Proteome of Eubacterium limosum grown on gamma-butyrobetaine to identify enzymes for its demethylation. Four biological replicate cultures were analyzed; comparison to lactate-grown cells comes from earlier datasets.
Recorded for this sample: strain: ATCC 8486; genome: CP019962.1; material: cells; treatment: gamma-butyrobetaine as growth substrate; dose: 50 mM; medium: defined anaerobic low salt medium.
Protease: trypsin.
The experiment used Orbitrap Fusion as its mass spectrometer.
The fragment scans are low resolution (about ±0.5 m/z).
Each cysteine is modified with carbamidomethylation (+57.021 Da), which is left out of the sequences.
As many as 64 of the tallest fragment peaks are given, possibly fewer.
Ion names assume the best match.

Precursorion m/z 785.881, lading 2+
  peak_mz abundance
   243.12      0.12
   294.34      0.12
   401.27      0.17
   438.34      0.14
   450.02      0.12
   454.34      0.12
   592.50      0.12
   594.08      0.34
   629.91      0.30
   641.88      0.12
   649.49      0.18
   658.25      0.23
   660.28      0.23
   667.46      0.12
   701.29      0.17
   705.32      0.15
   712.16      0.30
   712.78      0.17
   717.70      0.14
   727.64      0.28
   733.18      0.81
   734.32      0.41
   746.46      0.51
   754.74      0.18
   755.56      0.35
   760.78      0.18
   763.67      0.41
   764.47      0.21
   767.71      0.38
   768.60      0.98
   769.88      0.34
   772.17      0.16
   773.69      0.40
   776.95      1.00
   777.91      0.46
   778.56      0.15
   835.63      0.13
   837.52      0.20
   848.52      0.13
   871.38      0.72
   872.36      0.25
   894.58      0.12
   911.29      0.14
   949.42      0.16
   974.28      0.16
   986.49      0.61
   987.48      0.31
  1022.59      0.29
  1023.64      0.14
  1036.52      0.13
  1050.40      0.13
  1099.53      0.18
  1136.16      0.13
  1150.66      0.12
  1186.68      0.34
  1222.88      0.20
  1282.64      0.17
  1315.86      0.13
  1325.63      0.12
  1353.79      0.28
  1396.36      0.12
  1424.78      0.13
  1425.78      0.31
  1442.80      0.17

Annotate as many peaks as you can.
ion	m/z
y8	871.38
y9 +D	986.49
y10 +I	1099.53
y11 +S	1186.68
y11^2	594.08
y12 +E	1315.86
b8	837.52
b9 +G	894.58
b10 +Q	1022.59
b12 +ME	1282.64
b12^2	641.88
b13 +A	1353.79
b14 +A	1424.78
y4-NH3	401.27
y6-NH3	660.28
b5-H2O	454.34
parent-H2O^2	776.95
y8+i	872.36
y9+i	987.48
b10+i	1023.64

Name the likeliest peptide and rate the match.
AAIESIDHGQMEAAK - very strong